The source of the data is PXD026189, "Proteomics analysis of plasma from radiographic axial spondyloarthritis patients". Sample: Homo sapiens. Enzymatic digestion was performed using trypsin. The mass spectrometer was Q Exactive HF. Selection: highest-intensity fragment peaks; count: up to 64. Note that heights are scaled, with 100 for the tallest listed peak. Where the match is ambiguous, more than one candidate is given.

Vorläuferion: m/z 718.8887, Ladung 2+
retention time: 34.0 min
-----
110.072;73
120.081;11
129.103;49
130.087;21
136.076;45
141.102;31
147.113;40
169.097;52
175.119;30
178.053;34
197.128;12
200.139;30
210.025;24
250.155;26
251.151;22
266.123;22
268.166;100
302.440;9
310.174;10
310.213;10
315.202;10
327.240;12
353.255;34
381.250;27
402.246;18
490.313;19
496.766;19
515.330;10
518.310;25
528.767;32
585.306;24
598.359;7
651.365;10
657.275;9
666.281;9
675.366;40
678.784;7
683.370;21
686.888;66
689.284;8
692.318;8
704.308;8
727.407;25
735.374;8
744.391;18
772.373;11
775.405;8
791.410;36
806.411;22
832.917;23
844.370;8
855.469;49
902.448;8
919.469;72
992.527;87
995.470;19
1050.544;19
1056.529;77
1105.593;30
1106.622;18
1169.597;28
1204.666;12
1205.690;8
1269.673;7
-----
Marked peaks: y(1) +R 175.12, y(4) +GGL 402.25, y(5) +I 515.33, y(7) +EM[+15.9949] 791.41, y(8) +Q 919.47, y(9) +H 1056.53, y(9)²⁺ 528.77, y(10)²⁺ +I 585.31, y(12)²⁺ +PV 683.37, b(2) +AP 169.10, b(3) +V 268.17, b(4) +I 381.25, b(5) +H 518.31, b(7) +QE 775.41, y(7)-CH4SO 727.41, y(8)-CH4SO 855.47, y(8)-NH3 902.45, y(9)-CH4SO 992.53, y(9)-CH4SO²⁺ 496.77, b(3)-H2O 250.16, a(2) 141.10, a(4) 353.26, a(5) 490.31, p-CH4SO²⁺ 686.89, internal-PV 197.13, internal-IH 251.15, internal-HQ 266.12, internal-PVI 310.21, H immonium 110.07
Matches:
  APVIHQEM[+15.9949]IGGLR: confident
Intensity explained: 62% | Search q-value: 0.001